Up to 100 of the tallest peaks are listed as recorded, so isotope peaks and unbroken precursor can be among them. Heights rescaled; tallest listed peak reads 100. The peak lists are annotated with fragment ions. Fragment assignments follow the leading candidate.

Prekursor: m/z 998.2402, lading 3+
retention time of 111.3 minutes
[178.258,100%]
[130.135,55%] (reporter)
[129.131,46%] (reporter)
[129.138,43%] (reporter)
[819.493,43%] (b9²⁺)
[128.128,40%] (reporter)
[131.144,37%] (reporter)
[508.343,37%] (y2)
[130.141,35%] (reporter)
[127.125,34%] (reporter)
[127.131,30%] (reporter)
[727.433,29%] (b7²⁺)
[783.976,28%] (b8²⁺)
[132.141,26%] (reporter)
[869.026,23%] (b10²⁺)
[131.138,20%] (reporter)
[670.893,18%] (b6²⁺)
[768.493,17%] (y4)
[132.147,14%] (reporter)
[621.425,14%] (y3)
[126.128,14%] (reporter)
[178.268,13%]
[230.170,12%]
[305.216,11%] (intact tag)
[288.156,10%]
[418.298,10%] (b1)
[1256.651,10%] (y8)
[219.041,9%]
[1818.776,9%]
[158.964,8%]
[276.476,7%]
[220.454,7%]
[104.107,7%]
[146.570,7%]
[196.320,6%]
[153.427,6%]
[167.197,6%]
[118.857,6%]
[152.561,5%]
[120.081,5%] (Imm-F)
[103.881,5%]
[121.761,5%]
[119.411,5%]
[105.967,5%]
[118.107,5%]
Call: [TMTpro]-IMTEK[TMTpro]ELLAVAC[Carbamidomethyl]EQFLGK[TMTpro]
Probability correct: 99%
Mods: a TMTpro tag on the N-terminus, a TMTpro tag on K5, carbamidomethylation on C12 and a TMTpro tag on K18 | Calculated mass: 2991.6959 Da | Precursor error: +1.0 ppm | Protein match: Flotillin-2 (Flot2, Q60634) | Organism: Mus musculus | Order taken from the database: M2-E6, A11-Q14, G17-K18

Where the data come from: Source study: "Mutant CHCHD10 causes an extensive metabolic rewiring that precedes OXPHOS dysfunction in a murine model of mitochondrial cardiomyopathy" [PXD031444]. Species sampled: Mus musculus. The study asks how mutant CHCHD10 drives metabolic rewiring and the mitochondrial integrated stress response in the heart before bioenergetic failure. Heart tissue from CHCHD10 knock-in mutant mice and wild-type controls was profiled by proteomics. Conditions of this sample: material: heart. The protein sample was treated with trypsin for digestion. Recorded with HCD fragmentation (instrument: Orbitrap Fusion Lumos).